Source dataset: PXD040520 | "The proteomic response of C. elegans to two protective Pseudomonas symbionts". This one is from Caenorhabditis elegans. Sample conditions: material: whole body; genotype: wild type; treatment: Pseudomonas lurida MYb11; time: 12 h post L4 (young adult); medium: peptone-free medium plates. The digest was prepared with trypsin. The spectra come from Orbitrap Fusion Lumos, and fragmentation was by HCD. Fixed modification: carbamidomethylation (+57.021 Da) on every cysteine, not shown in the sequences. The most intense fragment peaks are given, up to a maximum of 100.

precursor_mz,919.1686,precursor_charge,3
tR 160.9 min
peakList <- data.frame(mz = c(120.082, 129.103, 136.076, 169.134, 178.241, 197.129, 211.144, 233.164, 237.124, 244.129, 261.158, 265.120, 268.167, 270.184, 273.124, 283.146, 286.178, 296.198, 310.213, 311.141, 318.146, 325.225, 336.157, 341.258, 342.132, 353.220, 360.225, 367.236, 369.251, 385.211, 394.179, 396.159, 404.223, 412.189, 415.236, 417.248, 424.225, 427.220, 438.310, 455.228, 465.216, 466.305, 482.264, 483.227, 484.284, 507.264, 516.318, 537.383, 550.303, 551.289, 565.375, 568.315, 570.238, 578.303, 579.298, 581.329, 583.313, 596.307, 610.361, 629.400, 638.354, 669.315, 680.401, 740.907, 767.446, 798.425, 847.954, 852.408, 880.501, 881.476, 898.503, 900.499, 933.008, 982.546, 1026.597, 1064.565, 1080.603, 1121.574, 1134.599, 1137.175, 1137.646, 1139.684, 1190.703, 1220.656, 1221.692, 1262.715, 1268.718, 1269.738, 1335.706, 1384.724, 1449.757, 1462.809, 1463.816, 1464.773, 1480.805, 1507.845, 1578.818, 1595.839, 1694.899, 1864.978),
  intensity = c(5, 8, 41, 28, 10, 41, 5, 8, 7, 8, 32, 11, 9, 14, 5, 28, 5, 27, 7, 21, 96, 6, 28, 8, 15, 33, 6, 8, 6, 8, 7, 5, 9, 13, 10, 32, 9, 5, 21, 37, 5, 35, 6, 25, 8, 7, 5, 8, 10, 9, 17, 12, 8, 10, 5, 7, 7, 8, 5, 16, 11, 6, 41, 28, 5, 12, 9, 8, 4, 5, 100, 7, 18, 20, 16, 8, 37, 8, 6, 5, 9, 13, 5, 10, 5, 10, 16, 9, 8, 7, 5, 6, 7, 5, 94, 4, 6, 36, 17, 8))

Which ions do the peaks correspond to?
120.082 (immonium F), 129.103 (y1-H2O), 136.076 (immonium Y), 169.134 (int PV-CO), 197.129 (int PV), 211.144 (int LP), 237.124 (int TY-CO), 244.129 (y2-NH3), 261.158 (y2), 265.120 (int TY), 270.184 (int VGL), 283.146 (int YF-CO), 296.198 (int PVV), 310.213 (int LPV), 311.141 (int YF), 318.146 (b3-H2O), 336.157 (b3), 342.132 (int PDE), 353.220 (int PVVG), 360.225 (y3), 369.251 (int VVGL), 385.211 (int GLVD), 394.179 (int TYF-H2O), 412.189 (int TYF), 417.248 (y4), 424.225 (int YFL), 455.228 (a4), 465.216 (b4-H2O), 466.305 (int PVVGL), 482.264 (int PGDLV), 483.227 (b4), 516.318 (y5), 565.375 (int PVVGLV), 568.315 (a5), 578.303 (b5-H2O), 583.313 (int PDELK), 596.307 (b5), 629.400 (y6), 740.907 (y14 2+), 798.425 (y15 2+), 847.954 (y16 2+), 880.501 (y9-H2O), 881.476 (y9-NH3), 898.503 (y9), 933.008 (y18 2+), 982.546 (y19 2+), 1026.597 (y10), 1080.603 (y21 2+), 1139.684 (y11), 1268.718 (y12), 1462.809 (y14-H2O), 1463.816 (y14-H2O isotope), 1480.805 (y14), 1578.818 (y15-NH3), 1595.839 (y15), 1694.899 (y16)

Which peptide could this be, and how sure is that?
ATYFLPVVGLVDPDELKPGDLVGVNK
Confidence: 99%
Not ruled out: nothing close

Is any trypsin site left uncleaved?
None present.

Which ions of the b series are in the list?
b3, b4 and b5.